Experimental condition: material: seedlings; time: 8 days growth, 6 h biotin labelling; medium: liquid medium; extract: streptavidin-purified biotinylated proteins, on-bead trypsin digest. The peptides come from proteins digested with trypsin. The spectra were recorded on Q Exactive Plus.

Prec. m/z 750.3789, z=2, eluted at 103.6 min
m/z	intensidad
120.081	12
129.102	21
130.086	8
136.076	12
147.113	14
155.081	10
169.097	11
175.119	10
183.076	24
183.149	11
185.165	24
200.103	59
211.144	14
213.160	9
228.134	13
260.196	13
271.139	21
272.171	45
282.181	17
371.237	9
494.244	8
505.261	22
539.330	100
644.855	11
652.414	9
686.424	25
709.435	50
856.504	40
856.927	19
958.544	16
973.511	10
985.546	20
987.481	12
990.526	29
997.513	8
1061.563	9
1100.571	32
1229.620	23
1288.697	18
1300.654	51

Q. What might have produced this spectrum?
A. AQAEDEFGLPAVPR - 0.99

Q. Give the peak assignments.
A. 120.081 (immonium F); 169.097 (PA internal); 175.119 (y1); 183.076 (b2-NH3); 183.149 (LP-CO internal); 200.103 (b2); 211.144 (LP internal); 271.139 (b3); 272.171 (y2); 282.181 (LPA internal); 371.237 (y3); 539.330 (y5); 652.414 (y6); 709.435 (y7); 856.504 (y8); 985.546 (y9); 1100.571 (y10); 1229.620 (y11); 1300.654 (y12)

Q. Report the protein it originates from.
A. Vacuolar protein sorting-associated protein 60.1 (VPS60-1, Q9LPN5), residues 217 to 230; the same sequence is also encoded elsewhere (other genes: 2).